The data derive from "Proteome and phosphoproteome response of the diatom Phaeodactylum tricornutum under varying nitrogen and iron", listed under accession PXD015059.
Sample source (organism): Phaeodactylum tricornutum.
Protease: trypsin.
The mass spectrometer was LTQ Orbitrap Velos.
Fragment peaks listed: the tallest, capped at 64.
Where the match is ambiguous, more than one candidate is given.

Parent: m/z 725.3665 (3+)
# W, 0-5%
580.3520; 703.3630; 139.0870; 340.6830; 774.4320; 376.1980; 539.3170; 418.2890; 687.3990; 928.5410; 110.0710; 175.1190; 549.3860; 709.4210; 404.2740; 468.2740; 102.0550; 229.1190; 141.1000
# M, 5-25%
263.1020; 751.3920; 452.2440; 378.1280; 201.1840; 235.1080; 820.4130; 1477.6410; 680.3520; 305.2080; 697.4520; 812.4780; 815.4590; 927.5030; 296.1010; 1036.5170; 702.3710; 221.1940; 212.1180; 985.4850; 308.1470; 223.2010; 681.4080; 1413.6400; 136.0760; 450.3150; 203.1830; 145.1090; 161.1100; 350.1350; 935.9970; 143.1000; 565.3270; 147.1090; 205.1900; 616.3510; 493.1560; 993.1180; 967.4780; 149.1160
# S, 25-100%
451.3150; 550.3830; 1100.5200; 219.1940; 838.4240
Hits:
1. (itraq8)-M(ox)LDASFDFDDFVK(itraq8), 99%
Modifications: an iTRAQ 8-plex tag on the N-terminus, oxidation on M1 and an iTRAQ 8-plex tag on K13; Chemical formula: C85[13C]14H148N20[15N]2O30S; Mass error: -4.0 ppm; Matched intensity: 62%; Backbone bonds with an ion: 12 of 12; Species: Phaeodactylum tricornutum; Order not shown by the fragments: none
Matched peaks: 229.1190 -> int LD; 235.1080 -> int SF; 263.1020 -> int FD; 305.2080 -> intact tag; 350.1350 -> int SFD; 378.1280 -> int DFD; 451.3150 -> y1; 452.2440 -> b1; 493.1560 -> int DFDD; 550.3830 -> y2; 565.3270 -> b2; 680.3520 -> b3; 697.4520 -> y3; 751.3920 -> b4; 812.4780 -> y4; 820.4130 -> b5-18; 838.4240 -> b5; 927.5030 -> y5; 967.4780 -> b6-18; 985.4850 -> b6; 1036.5170 -> b7-64; 1100.5200 -> b7; 1413.6400 -> b10-64; 1477.6410 -> b10